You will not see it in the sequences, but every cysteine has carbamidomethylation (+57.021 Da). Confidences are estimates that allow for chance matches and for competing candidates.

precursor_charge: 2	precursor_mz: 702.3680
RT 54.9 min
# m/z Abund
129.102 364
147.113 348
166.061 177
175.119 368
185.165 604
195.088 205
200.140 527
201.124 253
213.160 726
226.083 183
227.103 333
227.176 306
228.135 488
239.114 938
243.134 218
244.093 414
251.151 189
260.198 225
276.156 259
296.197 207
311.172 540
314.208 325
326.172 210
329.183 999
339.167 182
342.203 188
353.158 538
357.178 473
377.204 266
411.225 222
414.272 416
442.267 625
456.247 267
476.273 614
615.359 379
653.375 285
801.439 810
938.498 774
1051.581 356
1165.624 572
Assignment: THNLHWNVVGAR - 99%
Calculated mass: 1402.7218 Da; Mass error: -0.3 ppm; Matched intensity: 32%; Bond coverage: 6 of 11; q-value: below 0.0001; Protein match: Ferritin-like protein (HMPREF0397_0956, D5RCM1)
Interpreted peaks: y1 = 175.119, internal VGA = 228.135, b2 = 239.114, b3 = 353.158, y6 = 615.359, y7 = 801.439, y8 = 938.498, y9 = 1051.581, y10 = 1165.624

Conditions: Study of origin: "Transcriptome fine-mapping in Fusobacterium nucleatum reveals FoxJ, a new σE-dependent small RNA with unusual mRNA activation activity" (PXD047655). The biological source of the sample is Fusobacterium nucleatum subsp. nucleatum ATCC 23726. Conditions of this sample: strain: ATCC 23726; material: cells; genome: NZ_CP028109.1. Protein cleavage by trypsin. Fragmentation: HCD; instrument: Orbitrap Fusion.